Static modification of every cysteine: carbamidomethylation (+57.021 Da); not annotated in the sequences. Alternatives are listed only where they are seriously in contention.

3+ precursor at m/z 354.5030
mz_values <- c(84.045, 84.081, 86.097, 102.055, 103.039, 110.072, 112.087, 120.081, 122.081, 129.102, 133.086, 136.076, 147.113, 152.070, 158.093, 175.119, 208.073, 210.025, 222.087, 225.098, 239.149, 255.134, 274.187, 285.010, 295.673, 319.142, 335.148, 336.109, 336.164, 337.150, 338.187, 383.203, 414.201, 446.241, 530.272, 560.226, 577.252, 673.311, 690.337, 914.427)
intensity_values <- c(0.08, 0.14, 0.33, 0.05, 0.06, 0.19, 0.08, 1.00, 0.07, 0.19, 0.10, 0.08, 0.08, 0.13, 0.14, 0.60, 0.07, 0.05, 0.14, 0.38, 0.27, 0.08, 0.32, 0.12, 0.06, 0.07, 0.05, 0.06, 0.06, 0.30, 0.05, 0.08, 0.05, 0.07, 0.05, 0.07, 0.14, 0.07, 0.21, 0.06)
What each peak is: [(175.119, "y1 +R"), (335.148, "y2 +C"), (577.252, "y4 +NQ"), (690.337, "y5 +I"), (414.201, "y6 2+ +H"), (914.427, "y7 +S"), (158.093, "y1-NH3"), (560.226, "y4-NH3"), (673.311, "y5-NH3"), (225.098, "internal SH"), (84.045, "immonium Q-NH3"), (86.097, "immonium L/I"), (110.072, "immonium H"), (112.087, "immonium R-NH3"), (120.081, "immonium F")]
Top hit: FSHINQCR
Confidence: 99%
Also possible: n/a
Modified residues: only the fixed ones; Calculated monoisotopic mass: 1060.4872 Da; Intensity explained: 56%; Bonds covered: 6 of 7; Protein: Metal resistance protein YCF1 (YCF1, P39109); Position in protein: 1151-1158; Species: Saccharomyces cerevisiae; Neutral mass: 1060.487 Da

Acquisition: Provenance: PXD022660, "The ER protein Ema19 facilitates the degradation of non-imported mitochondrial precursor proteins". Organisms in this study: Chlamydomonas reinhardtii and Saccharomyces cerevisiae. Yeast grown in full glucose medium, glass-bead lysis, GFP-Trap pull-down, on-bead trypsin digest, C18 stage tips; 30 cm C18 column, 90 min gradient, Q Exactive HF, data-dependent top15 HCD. Sample details: material: cell lysate; medium: full medium with 2% glucose; extract: GFP-Trap co-immunoprecipitation, on-bead tryptic digest. Cleaved with trypsin. Which instrument? Q Exactive HF. Note that fragments of known charge are reported as if singly charged.